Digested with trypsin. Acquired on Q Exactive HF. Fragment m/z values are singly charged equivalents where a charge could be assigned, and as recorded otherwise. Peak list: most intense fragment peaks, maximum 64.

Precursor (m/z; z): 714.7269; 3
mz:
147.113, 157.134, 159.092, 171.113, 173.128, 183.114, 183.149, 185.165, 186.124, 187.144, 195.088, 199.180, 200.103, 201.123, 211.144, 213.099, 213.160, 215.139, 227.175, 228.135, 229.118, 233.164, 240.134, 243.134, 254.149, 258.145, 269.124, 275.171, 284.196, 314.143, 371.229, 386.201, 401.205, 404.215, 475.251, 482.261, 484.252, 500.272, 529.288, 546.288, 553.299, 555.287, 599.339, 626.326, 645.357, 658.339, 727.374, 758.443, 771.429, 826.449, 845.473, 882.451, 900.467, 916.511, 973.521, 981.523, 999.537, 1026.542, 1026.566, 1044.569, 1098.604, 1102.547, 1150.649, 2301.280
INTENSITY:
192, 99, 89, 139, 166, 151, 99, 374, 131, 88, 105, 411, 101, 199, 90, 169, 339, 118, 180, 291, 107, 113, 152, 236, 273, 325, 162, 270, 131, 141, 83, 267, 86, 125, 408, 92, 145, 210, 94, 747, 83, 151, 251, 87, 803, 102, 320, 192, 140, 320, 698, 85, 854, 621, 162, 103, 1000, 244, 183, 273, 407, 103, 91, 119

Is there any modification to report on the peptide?
No modification to report.

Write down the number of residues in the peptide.
Its length is 20 residues.

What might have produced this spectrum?
ASLEKELEVVQASLVAAEQK
Chance of being right: 0.99

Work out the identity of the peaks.
y1 at 147.113, int. VA at 171.113, int. SL-CO at 173.128, int. SL-H2O at 183.114, int. LV-CO at 185.165, int. QA at 200.103, int. SL at 201.123, int. LV at 213.160, int. LE-CO at 215.139, int. VQ at 228.135, int. EV at 229.118, int. LE at 243.134, b3-H2O at 254.149, y2-NH3 at 258.145, y2 at 275.171, int. LVA at 284.196, int. LEK at 371.229, y3-H2O at 386.201, b4 at 401.205, y3 at 404.215, y4 at 475.251, b9(2+) at 500.272, y5 at 546.288, y6 at 645.357, b6 at 658.339, y7 at 758.443, b7 at 771.429, y8 at 845.473, b8-H2O at 882.451, b8 at 900.467, y9 at 916.511, b9-H2O at 981.523, b9 at 999.537, y10-H2O at 1026.566, y10 at 1044.569, b10 at 1098.604

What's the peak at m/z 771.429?
The signal at m/z 771.429 corresponds to b7, namely the first 7 residues (ASLEKEL), charge 1+.